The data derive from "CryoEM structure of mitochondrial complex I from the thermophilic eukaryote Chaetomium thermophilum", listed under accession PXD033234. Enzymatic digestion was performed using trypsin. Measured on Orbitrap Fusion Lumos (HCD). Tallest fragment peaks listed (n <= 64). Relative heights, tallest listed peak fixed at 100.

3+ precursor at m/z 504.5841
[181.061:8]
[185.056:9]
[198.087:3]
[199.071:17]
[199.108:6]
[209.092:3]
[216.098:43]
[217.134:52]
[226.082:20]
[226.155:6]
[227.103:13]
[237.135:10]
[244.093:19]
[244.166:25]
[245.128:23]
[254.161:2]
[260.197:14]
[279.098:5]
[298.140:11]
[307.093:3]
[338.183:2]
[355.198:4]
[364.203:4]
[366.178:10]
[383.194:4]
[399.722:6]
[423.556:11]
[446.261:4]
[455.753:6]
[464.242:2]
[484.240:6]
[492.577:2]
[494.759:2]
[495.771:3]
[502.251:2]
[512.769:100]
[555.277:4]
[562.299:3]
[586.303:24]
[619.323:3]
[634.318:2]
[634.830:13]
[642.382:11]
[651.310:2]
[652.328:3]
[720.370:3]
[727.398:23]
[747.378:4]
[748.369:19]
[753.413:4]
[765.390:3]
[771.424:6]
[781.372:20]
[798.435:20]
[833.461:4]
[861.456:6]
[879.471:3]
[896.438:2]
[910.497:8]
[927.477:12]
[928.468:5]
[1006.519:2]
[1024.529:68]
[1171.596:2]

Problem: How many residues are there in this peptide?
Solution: Length: 13 residues.

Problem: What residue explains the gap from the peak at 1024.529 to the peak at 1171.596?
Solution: They sit 147.067 apart, and that matches phenylalanine (F) (residue mass 147.068).

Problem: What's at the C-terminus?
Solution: Lysine (K).

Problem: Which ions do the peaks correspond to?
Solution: 244.17 is y2 +PK, 502.25 is y4 +EE, 727.40 is y6 +PK, 364.20 is y6++, 798.44 is y7 +A, 399.72 is y7++, 927.48 is y8 +E, 464.24 is y8++, 1024.53 is y9 +P, 512.77 is y9++, 1171.60 is y10 +F, 586.30 is y10++, 634.83 is y11++ +P, 423.56 is y11+++, 244.09 is b2 +NE, 226.16 is y2-H2O, 355.20 is y3-H2O, 484.24 is y4-H2O, 1006.52 is y9-H2O, 226.08 is b2-H2O, 216.10 is a2, 199.11 is internal EP-CO, 209.09 is internal EP-H2O, 217.13 is internal PF-CO, 227.10 is internal EP, 245.13 is internal PF, 298.14 is internal PEA, 652.33 is internal PEAPKE

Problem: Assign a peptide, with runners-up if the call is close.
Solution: NEPFPEAPKEEPK (high, 99%)